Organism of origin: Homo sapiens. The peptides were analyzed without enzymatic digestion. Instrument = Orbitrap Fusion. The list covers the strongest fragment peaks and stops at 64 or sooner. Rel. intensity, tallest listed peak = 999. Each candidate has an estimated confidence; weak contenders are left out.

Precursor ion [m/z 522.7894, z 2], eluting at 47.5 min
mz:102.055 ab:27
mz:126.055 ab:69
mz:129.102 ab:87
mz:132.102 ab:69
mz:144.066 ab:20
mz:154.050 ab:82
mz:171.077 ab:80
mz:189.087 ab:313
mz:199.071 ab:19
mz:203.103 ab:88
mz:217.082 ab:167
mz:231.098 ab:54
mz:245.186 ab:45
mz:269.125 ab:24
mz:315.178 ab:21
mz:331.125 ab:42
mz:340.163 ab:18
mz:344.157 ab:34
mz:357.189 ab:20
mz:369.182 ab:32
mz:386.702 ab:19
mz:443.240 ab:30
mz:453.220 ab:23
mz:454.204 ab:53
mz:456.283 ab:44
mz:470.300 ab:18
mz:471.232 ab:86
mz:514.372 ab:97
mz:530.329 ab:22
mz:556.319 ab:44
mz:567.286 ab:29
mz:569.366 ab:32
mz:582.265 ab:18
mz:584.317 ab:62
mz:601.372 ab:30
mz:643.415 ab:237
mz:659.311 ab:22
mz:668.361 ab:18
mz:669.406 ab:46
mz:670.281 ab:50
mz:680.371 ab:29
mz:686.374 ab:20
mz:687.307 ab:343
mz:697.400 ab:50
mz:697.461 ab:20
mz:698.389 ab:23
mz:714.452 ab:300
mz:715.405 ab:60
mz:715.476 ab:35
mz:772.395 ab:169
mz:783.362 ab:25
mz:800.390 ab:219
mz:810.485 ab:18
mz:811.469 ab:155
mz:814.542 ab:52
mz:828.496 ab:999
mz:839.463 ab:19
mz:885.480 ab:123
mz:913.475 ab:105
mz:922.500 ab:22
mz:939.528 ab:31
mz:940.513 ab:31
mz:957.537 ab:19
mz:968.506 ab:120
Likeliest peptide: SENAERILI (prob. 99%)
Error: +3.0 ppm
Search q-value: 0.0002
Protein: Inositol 1,4,5-trisphosphate-gated calcium channel ITPR3 (ITPR3, Q14573)
Location: 2010-2018
Species: Homo sapiens
Measured neutral mass: 1043.564 Da
Residues whose order the peaks leave open: none
Peak annotations: 132.102: y1 | 245.186: y2 | 514.372: y4 | 643.415: y5 | 714.452: y6 | 828.496: y7 | 957.537: y8 | 217.082: b2 | 331.125: b3 | 687.307: b6 | 344.157: b6++ | 800.390: b7 | 913.475: b8 | 810.485: y7-H2O | 811.469: y7-NH3 | 939.528: y8-H2O | 940.513: y8-NH3 | 199.071: b2-H2O | 670.281: b6-NH3 | 783.362: b7-NH3 | 189.087: a2 | 659.311: a6 | 772.395: a7 | 885.480: a8 | 357.189: int. AER | 471.232: int. NAER | 102.055: imm E